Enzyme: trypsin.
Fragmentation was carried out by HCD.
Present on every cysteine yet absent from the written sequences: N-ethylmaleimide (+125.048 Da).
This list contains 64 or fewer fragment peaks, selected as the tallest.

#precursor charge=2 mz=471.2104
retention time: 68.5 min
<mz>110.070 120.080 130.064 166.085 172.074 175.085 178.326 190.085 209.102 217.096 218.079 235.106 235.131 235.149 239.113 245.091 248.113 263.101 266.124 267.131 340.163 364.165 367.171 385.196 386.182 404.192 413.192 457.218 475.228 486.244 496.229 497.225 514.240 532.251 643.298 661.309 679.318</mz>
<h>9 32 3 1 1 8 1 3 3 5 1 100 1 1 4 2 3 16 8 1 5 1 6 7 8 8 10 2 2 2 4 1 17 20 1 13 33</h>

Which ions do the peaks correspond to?
110.070 -> imm. H | 120.080 -> imm. F | 166.085 -> y1+ | 209.102 -> int AH | 235.106 -> a2+ | 239.113 -> int HT | 245.091 -> b2-H2O+ | 263.101 -> b2+ | 266.124 -> int GAH | 267.131 -> y2+ | 340.163 -> y6++ | 367.171 -> int GAHT | 386.182 -> y3-H2O+ | 404.192 -> y3+ | 413.192 -> int FGAH | 457.218 -> y4-H2O+ | 475.228 -> y4+ | 514.240 -> y5-H2O+ | 532.251 -> y5+ | 661.309 -> y6-H2O+ | 679.318 -> y6+

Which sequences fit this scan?
DFFGAHTF, probability 99%

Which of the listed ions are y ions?
y1, y2, y3, y4, y5 and y6.

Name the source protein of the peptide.
6-phosphogluconate dehydrogenase, decarboxylating (AAT19DRAFT_15167, A0A2T0A6H7, Rhodotorula toruloides), residues 449 to 456 (not unique: other genes encoding it, 2).

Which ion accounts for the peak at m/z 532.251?
m/z 532.251 = y5+; the last 5 residues (GAHTF), charge 1+.